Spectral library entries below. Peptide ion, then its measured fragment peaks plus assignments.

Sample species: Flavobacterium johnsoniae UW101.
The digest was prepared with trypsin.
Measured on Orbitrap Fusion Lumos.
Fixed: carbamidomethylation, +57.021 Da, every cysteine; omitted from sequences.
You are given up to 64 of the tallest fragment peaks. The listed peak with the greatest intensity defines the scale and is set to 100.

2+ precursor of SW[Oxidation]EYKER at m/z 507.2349
110.070 1
129.101 57
130.064 6
130.085 2
136.074 1 imm Y
147.111 3
169.096 2
175.085 1
175.117 5 y1
187.106 3
215.101 10
227.080 3
228.169 10
246.179 2
255.075 3
255.143 2
262.117 6 a2
273.085 2
285.651 4
290.112 5 b2
304.160 2 y2
314.168 2
325.186 1
341.186 1
349.698 7
353.678 1 y5-18^2
399.233 4
413.212 1
419.153 2 b3
432.253 3 y3
455.217 1
456.745 2
463.719 3 y6^2
473.243 5
489.264 2
499.251 1
510.264 2
536.245 1
552.287 1
553.272 3
570.296 100
595.316 10 y4
652.327 4
698.391 10
706.349 3 y5-18
707.339 1
724.358 20 y5
769.347 2
797.459 5
815.388 5
868.418 1
886.426 6
912.486 2
Conf.: 0.90